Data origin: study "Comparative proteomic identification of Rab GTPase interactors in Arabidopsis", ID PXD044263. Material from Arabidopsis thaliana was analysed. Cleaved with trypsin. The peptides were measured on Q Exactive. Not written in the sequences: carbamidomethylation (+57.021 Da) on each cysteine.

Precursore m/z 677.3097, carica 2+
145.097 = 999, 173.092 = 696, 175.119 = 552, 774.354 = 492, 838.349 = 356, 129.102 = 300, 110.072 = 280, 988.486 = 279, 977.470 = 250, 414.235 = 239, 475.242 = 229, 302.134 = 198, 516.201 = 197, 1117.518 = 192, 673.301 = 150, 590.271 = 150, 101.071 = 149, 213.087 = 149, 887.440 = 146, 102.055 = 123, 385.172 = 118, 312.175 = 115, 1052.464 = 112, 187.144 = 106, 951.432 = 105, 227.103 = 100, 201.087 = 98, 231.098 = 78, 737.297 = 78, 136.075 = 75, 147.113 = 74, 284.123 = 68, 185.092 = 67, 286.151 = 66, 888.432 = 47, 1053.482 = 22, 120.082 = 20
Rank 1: TAETLTM[Oxidation]DYHR
Est. probability: 99%
Alternatives: none
Chemical formula: C56H88N16O21S; Theoretical neutral mass: 1352.6031 Da; Mass error: +1.3 ppm; Intensity explained: 78%; Bond coverage: 9 of 10; Precursor neutral mass: 1352.605 Da; Order not shown by the fragments: T1-A2
Ion assignments:
ion	m/z
immonium E	102.055
immonium H	110.072
immonium Y	136.075
a2	145.097
b2	173.092
y1	175.119
int AE	201.087
int ET-H2O	213.087
int ET	231.098
b3-H2O	284.123
b3	302.134
y2	312.175
b4-H2O	385.172
y3	475.242
y4	590.271
y5-CH4SO	673.301
y5	737.297
y6-CH4SO	774.354
y6	838.349
y7-CH4SO	887.440
y7	951.432
y8-CH4SO	988.486
y8	1052.464
y9-CH4SO	1117.518